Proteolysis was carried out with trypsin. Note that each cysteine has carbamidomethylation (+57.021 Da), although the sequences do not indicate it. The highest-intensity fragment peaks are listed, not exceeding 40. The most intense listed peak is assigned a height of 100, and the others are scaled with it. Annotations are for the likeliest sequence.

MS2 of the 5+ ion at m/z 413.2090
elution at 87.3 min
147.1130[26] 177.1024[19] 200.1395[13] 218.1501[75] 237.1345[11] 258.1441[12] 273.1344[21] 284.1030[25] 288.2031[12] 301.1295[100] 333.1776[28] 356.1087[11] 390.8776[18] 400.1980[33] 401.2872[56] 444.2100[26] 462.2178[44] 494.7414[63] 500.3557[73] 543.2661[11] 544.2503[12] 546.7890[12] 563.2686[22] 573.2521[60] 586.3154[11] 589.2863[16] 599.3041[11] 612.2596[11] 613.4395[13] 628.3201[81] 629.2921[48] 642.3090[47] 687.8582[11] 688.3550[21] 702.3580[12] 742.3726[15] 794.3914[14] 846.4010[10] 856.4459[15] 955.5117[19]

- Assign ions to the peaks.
  147.1130: y1 +K
218.1501: y2 +A
333.1776: y3 +D
462.2178: y4 +E
563.2686: y5 +T
301.1295: b2 +YH
400.1980: b3 +V
544.2503: b5 +SG
794.3914: b7 +LH
494.7414: b9(2+) +HG
543.2661: b10(2+) +P
628.3201: b12(2+) +IG
200.1395: y2-18
444.2100: y4-18
642.3090: y6-18
846.4010: y8-18
273.1344: a2
237.1345: int HV
258.1441: int SGL

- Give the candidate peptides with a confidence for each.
  YHVSGLHHGPIGFPTEDAK
Reliability: 0.99

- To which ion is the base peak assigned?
  The peak at m/z 301.1295 is assigned to b2, which represents the first 2 residues (YH), charge 1+.